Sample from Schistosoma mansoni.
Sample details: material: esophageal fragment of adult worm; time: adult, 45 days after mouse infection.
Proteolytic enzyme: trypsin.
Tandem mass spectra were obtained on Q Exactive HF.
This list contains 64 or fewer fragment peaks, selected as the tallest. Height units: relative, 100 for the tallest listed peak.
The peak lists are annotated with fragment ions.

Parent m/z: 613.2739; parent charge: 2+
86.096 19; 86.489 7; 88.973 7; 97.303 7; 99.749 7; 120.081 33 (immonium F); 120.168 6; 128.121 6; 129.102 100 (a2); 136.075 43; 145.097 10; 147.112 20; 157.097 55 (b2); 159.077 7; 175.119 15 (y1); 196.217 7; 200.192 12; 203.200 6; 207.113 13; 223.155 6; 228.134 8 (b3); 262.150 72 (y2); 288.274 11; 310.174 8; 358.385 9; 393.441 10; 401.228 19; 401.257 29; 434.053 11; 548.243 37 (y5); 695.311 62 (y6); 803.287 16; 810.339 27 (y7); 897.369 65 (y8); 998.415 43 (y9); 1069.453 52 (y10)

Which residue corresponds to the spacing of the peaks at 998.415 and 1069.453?
The difference is 71.038, which corresponds to alanine (A), residue mass 71.037.

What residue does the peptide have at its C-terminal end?
The residue is arginine (R).

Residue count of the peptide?
It contains 12 residues.

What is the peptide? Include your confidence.
GVATSDFNGDSR
Match confidence: confident, 99%